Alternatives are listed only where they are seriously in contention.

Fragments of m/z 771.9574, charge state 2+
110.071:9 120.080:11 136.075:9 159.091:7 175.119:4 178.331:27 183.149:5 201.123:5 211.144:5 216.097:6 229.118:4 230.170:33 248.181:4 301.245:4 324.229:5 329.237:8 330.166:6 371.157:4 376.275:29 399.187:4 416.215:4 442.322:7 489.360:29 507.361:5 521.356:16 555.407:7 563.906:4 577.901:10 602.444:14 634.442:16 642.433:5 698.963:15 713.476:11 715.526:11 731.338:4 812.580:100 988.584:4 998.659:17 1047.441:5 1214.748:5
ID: LDTSQWPLLLK(tmt)
Conf.: 0.99
Mods: a TMT 6/10/11-plex tag on K11
Mass error: -1.1 ppm
Cleavages seen: 8 of 10
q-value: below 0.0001
Neutral mass: 1541.900 Da
Fragment matches:
* 159.091 = immonium W
* 183.149 = int PL-CO
* 201.123 = a2
* 211.144 = int PL
* 216.097 = int SQ
* 229.118 = b2
* 230.170 = tag ion
* 324.229 = int PLL
* 330.166 = b3
* 376.275 = y1
* 399.187 = b4-H2O
* 489.360 = y2
* 602.444 = y3
* 715.526 = y4
* 731.338 = b6
* 812.580 = y5
* 998.659 = y6

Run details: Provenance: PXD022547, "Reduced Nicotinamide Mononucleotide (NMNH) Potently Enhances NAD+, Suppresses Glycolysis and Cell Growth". The specimen is from Homo sapiens. Recorded for this sample: material: cultured cells. Peptides were produced with trypsin as the protease. The mass spectrometer used was Orbitrap Fusion Lumos, with HCD as the fragmentation method.